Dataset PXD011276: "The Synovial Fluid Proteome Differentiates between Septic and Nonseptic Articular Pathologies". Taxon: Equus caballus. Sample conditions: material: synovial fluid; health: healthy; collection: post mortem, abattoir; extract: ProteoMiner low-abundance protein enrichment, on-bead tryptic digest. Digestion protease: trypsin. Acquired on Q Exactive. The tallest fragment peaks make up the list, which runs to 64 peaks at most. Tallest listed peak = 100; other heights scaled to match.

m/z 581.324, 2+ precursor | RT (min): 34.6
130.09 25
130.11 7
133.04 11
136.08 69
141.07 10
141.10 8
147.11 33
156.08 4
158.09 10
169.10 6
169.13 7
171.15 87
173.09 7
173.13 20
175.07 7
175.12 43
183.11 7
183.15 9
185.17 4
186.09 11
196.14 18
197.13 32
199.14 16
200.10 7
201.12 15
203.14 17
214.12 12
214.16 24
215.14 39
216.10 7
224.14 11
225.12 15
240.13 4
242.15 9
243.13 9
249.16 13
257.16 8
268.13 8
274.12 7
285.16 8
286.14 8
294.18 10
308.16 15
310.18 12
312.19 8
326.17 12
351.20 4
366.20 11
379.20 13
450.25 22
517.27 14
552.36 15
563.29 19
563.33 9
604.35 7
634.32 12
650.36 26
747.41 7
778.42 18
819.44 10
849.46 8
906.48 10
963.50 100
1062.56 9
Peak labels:
y1 +R	175.12
y4 +GAF	450.25
y5 +L	563.33
y6 +S	650.36
y7 +Q	778.42
y8 +A	849.46
y9 +G	906.48
y10 +G	963.50
y11 +V	1062.56
b2 +VV	199.14
y1-NH3	158.09
a2	171.15
int GGA	186.09
int VGG	214.12
int LGA	242.15
int VGGA	285.16
Call: VVGGAQSLGAFR [firm, 99%]
PTMs: none
Formula: C51H84N16O15
Monoisotopic mass: 1160.6302 Da
Intensity explained: 38%
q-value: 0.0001
Further peaks fit a co-eluting peptide: EITALAPSTMK (2+), giving y1 147.11, b2 243.13, y3 379.20, y5 563.29, y6 634.32, y7 747.41